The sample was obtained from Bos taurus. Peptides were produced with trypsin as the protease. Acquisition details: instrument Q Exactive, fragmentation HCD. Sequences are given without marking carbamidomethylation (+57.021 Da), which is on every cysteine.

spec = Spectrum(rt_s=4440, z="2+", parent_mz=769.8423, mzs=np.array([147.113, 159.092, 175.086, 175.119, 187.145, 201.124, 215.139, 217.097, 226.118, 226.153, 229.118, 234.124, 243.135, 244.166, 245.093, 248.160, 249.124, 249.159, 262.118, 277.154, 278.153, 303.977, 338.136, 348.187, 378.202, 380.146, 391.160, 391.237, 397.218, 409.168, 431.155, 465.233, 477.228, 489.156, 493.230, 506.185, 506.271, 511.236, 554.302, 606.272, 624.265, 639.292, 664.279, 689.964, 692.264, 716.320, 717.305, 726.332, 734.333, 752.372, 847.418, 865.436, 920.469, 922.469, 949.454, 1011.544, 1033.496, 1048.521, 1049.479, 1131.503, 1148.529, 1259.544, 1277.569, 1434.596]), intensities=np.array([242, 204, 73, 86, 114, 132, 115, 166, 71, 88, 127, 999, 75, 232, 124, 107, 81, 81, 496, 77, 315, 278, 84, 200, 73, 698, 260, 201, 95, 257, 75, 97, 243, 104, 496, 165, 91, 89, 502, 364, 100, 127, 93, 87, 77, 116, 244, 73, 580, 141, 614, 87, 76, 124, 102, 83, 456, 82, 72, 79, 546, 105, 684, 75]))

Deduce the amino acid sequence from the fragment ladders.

The neutral mass is 1537.670 Da for the 2+ precursor at m/z 769.8423.

y series, C-terminal end first, starting from the mass of water plus a proton (19.018):
y1 147.113: +128.095 = K
y3 348.187: +201.074 = a gap, perhaps N + S
y4 477.228: +129.041 = E
y5 606.272: +129.044 = E
y6 734.333: +128.061 = Q
y7 847.418: +113.085 = L/I
y8 1033.496: +186.078 = W
y9 1148.529: +115.033 = D
y10 1277.569: +129.040 = E
Remaining mass between the last y ion and MH+: 261.11 = a gap, perhaps F + N

b series, N-terminal residue first, counted from a proton (1.007):
b2 262.118: +261.111 = a gap, perhaps F + N
b3 391.160: +129.042 = E
b4 506.185: +115.025 = D
b5 692.264: +186.079 = W

What the steps support is [gap 261.111]EDWLQEE[gap 201.074]K; they leave the rest open. I and L are not distinguished.

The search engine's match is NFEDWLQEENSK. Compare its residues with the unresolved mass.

261.111 Da is NF, whose residues add up to 261.111.
201.074 Da is NS, whose residues add up to 201.075.
Whole peptide: calculated 1537.669 Da, measured 1537.670.

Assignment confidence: very high
Fragment assignments: 147.11 [y1]; 159.09 [imm W]; 234.12 [a2]; 245.09 [b2-NH3]; 262.12 [b2]; 348.19 [y3]; 391.16 [b3]; 431.16 [EDW internal]; 477.23 [y4]; 489.16 [b4-NH3]; 506.19 [b4]; 606.27 [y5]; 639.29 [y10^2]; 692.26 [b5]; 716.32 [y6-H2O]; 717.31 [y6-NH3]; 734.33 [y6]; 847.42 [y7]; 1033.50 [y8]; 1131.50 [y9-NH3]; 1148.53 [y9]; 1259.54 [y10-H2O]; 1277.57 [y10]